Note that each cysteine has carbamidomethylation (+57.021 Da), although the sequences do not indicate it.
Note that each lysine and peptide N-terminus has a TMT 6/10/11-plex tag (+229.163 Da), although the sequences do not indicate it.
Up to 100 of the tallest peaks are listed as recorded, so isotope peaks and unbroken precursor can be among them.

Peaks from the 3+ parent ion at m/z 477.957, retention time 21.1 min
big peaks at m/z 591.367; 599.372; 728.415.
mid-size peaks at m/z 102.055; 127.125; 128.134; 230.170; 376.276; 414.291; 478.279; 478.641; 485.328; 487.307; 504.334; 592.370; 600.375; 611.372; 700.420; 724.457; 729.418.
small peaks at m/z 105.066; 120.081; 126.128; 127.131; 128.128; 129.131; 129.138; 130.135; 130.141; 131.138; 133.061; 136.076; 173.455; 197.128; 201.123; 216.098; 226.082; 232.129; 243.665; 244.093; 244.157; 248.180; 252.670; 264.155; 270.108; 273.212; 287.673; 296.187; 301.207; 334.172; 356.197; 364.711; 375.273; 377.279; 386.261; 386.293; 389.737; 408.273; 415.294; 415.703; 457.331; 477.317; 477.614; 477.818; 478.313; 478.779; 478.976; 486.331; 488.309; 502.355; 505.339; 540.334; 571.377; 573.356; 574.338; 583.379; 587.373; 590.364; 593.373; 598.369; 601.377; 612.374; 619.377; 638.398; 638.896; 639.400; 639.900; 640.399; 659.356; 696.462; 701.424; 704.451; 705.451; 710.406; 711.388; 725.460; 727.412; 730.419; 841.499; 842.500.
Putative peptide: ALANEISQK (prob. 99%)
Share of listed intensity explained: 78% | Bonds covered: 8 of 8 | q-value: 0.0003 | Taxon: Homo sapiens | Neutral mass: 1430.849 Da | Order not fixed by the main ion series: none
Peaks accounted for: 102.06 imm(E), 126.13 reporter, 127.13 reporter, 127.13 reporter, 128.13 reporter, 128.13 reporter, 129.13 reporter, 129.14 reporter, 130.14 reporter, 130.14 reporter, 131.14 reporter, 201.12 int IS, 216.10 int SQ, 226.08 int NE-H2O, 230.17 tag ion, 244.09 int NE, 244.16 y2-NH3(2+), 252.67 y2(2+), 273.21 a1, 287.67 y3-NH3(2+), 296.19 y3(2+), 301.21 b1, 376.28 y1, 377.28 y1 isotope, 386.29 a2, 414.29 b2, 415.29 b2 isotope, 457.33 a3, 485.33 b3, 486.33 b3 isotope, 487.31 y2-NH3, 488.31 y2-NH3 isotope, 504.33 y2, 505.34 y2 isotope, 571.38 a4, 573.36 y3-H2O, 574.34 y3-NH3, 591.37 y3, 592.37 y3 isotope, 593.37 y3 2nd isotope, 599.37 b4, 600.38 b4 isotope, 601.38 b4 2nd isotope, 700.42 a5, 701.42 a5 isotope, 704.45 y4, 705.45 y4 isotope, 710.41 b5-H2O, 711.39 b5-NH3, 728.42 b5, 729.42 b5 isotope, 730.42 b5 2nd isotope, 841.50 b6, 842.50 b6 isotope

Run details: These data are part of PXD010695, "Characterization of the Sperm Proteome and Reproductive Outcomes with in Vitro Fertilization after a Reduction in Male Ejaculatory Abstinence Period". Sample from Homo sapiens. The digestion used trypsin. Mass spectrometer: Orbitrap Fusion. Fragmentation method: HCD.